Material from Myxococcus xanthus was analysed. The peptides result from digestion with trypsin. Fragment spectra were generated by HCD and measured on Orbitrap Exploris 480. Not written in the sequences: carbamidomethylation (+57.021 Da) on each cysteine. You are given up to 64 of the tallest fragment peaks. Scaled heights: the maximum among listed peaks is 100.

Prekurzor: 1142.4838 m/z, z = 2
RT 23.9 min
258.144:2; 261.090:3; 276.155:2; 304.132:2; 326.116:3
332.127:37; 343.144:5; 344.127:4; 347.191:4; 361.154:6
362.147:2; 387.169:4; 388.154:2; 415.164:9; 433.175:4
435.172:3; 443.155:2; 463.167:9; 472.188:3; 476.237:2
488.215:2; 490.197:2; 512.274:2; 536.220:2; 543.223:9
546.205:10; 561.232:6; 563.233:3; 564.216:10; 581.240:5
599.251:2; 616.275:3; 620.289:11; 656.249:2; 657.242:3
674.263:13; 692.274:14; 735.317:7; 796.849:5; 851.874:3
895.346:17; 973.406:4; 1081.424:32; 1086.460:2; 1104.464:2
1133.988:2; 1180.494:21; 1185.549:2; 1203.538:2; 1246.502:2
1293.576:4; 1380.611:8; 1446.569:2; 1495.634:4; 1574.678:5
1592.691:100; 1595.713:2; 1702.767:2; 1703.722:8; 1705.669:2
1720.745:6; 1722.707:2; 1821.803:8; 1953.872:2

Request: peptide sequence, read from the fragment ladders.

Converting the precursor at m/z 1142.4838 (2+) to neutral mass gives 2282.953 Da.

y ions, from the C-terminus, starting at water plus a proton (19.018):
y2 276.155: +257.137 = possibly E + K, or R + T (order not shown)
y3 347.191: +71.036 = A
y4 476.237: +129.046 = E
y6 620.289: +144.052 = possibly G + S (order not shown)
y7 735.317: +115.028 = D
y8 895.346: +160.029 = C(+57.02)
y9 1081.424: +186.078 = W
y10 1180.494: +99.070 = V
y11 1293.576: +113.082 = L/I
y12 1380.611: +87.035 = S
y13 1495.634: +115.023 = D
y14 1592.691: +97.057 = P
y15 1720.745: +128.054 = Q
y16 1821.803: +101.058 = T
From: last y ion; to: whole peptide (MH+); difference: 462.16 = an open gap

Reading the b ions from the N-terminus, with a proton (1.007) as the start:
b? 332.127: +331.120 = an open gap
b? 463.167: +131.040 = M
b? 564.216: +101.049 = T
b? 692.274: +128.058 = Q
b? 1104.464: +412.190 = an open gap
b? 1203.538: +99.074 = V

Combined: {331.120}MTQPDSLVWCD{144.052}EA{257.137}. These steps give only the mass of each gap. Each L may be isoleucine.

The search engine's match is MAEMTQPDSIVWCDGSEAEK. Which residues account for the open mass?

MAE accounts for the 331.120 gap (calc. 331.120).
GS accounts for the 144.052 gap (calc. 144.053).
EK accounts for the 257.137 gap (calc. 257.138).
Its calculated mass is 2282.949 Da, and the precursor gives 2282.953.

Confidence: confident, 99%
Peak annotations: y2 at 276.155, y3 at 347.191, y4 at 476.237, y6 at 620.289, y7 at 735.317, y8 at 895.346, y9 at 1081.424, y10 at 1180.494, y11 at 1293.576, y12 at 1380.611, y13 at 1495.634, y14 at 1592.691, y14(2+) at 796.849, y15 at 1720.745, y16 at 1821.803, b3 at 332.127, b4 at 463.167, b5 at 564.216, b6 at 692.274, b10 at 1104.464, b11 at 1203.538, y2-H2O at 258.144, y14-H2O at 1574.678, y15-NH3 at 1703.722, y15-H2O(2+) at 851.874, b5-H2O at 546.205, b6-H2O at 674.263, b10-H2O at 1086.460, a3 at 304.132, a4 at 435.172, a5 at 536.220, internal-EM at 261.090, internal-MTQ-H2O at 343.144, internal-MTQ at 361.154, internal-AEMT at 433.175, internal-EMTQ at 490.197, internal-PDSIV at 512.274